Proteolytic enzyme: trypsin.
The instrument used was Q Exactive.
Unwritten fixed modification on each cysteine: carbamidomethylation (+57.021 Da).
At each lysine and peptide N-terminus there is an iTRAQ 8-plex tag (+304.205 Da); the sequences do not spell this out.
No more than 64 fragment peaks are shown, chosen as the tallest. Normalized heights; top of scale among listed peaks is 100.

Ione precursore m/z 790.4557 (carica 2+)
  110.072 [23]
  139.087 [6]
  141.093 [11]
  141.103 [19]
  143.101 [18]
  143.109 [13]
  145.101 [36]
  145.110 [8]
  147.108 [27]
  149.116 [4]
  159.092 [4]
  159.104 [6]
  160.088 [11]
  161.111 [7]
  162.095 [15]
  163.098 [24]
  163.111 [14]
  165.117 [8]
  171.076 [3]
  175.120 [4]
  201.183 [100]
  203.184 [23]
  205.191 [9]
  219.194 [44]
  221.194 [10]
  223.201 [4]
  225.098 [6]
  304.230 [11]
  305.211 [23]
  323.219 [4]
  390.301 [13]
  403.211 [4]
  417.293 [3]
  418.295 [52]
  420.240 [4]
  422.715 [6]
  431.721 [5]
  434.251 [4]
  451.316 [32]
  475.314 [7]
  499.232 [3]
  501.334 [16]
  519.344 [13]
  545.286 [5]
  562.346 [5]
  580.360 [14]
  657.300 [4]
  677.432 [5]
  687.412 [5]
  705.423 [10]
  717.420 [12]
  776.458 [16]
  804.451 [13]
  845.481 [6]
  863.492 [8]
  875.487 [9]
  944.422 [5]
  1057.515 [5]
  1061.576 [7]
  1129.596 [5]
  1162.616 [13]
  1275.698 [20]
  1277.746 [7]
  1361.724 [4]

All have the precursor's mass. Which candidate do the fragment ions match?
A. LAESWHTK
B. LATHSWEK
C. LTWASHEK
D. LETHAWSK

Answer: C
Matches (b and y ions) = 4 for A, 5 for B, 13 for C and 4 for D.

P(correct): 0.99
Assignments: 110.072 -> imm(H), 159.092 -> imm(W), 305.211 -> whole tag, 390.301 -> a1, 418.295 -> b1, 451.316 -> y1, 501.334 -> b2-H2O, 519.344 -> b2, 562.346 -> y2-H2O, 580.360 -> y2, 677.432 -> a3, 687.412 -> b3-H2O, 705.423 -> b3, 717.420 -> y3, 776.458 -> b4, 804.451 -> y4, 845.481 -> b5-H2O, 863.492 -> b5, 875.487 -> y5, 1061.576 -> y6, 1129.596 -> b7, 1162.616 -> y7